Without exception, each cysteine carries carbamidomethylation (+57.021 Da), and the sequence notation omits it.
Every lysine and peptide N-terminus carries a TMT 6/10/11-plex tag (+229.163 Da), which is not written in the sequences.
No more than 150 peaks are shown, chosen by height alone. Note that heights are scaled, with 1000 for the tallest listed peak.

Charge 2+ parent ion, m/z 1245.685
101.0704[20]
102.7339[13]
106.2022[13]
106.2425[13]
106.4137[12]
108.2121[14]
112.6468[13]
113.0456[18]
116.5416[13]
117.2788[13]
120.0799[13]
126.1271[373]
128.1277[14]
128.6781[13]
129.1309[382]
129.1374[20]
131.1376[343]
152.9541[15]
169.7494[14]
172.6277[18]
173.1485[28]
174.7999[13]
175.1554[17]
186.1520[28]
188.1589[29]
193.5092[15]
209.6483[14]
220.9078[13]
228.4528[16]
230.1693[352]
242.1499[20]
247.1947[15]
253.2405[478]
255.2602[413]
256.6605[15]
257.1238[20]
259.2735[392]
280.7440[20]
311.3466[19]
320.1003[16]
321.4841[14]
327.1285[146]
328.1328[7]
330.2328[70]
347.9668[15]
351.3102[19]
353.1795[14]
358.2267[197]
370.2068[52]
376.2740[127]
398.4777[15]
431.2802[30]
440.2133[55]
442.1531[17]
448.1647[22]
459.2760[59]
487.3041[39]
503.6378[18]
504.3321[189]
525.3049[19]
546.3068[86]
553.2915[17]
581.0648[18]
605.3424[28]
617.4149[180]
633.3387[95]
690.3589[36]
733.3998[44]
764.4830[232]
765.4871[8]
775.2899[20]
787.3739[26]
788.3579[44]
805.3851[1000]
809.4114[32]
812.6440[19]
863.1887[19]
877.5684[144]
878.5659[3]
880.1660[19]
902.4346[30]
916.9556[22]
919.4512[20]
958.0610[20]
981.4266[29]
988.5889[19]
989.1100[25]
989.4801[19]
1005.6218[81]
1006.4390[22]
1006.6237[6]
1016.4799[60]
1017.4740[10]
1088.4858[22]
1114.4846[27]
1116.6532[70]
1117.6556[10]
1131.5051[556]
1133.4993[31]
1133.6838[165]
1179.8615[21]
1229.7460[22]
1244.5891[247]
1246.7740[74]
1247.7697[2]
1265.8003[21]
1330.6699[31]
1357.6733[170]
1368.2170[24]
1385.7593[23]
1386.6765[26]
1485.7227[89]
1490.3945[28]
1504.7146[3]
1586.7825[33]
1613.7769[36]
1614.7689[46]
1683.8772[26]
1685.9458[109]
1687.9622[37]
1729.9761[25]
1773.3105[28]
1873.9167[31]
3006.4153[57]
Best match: QTSSGDPNDLIQQLFIQK
Reliability: 0.99
Other contenders: nothing close
PTMs: only the fixed ones; Molecular formula: C104[13C]8H182N26[15N]2O35; Theoretical neutral mass: 2489.3531 Da; Share of listed intensity explained: 65%; Cleavages seen: 16 of 17; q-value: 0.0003; Source protein: ATP synthase-coupling factor 6, mitochondrial (MGAL_10B092373A, A0A8B6GBE6); Precursor neutral mass: 2489.355 Da; Residues whose order the peaks leave open: none
Matched peaks:
805.3851,b6
1131.5051,b9
129.1309,reporter ion
126.1271,reporter ion
230.1693,intact tag
131.1376,reporter ion
764.4830,y4
358.2267,b1
504.3321,y2
617.4149,y3
1357.6733,b11
1133.6838,y7
327.1285,internal-DPN
877.5684,y5
376.2740,y1
633.3387,b4
1485.7227,b12
546.3068,b3
1005.6218,y6
330.2328,a1
1116.6532,y7-NH3
1016.4799,b8
459.2760,b2
440.2133,internal-PNDL
370.2068,internal-IQQ
1614.7689,b13 13C
788.3579,b6-NH3
487.3041,y2-NH3
690.3589,b5
1613.7769,b13
431.2802,a2
902.4346,b7
605.3424,a4
1114.4846,b9-NH3
787.3739,b6-H2O
1229.7460,y8-NH3
101.0704,imm Q
129.1374,reporter ion
242.1499,internal-IQ
257.1238,internal-QQ
988.5889,y6-NH3
553.2915,internal-PNDLI
442.1531,internal-DPND
128.1277,reporter ion
120.0799,imm F
1117.6556,y7-NH3 13C
765.4871,y4 13C
328.1328,internal-DPN 13C
1006.6237,y6 13C
878.5659,y5 13C

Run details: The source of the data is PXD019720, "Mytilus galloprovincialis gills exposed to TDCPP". Derived from Mytilus galloprovincialis. Conditions of this sample: run type: fraction series; material: gills; mixed conditions: control, solvent control (acetone) and TDCPP 10 µg/L at 7 and 28 days; extract: high pH reversed-phase peptide fraction; fraction: fraction 6. Digestion protease: trypsin. The instrument used was LTQ Orbitrap Elite.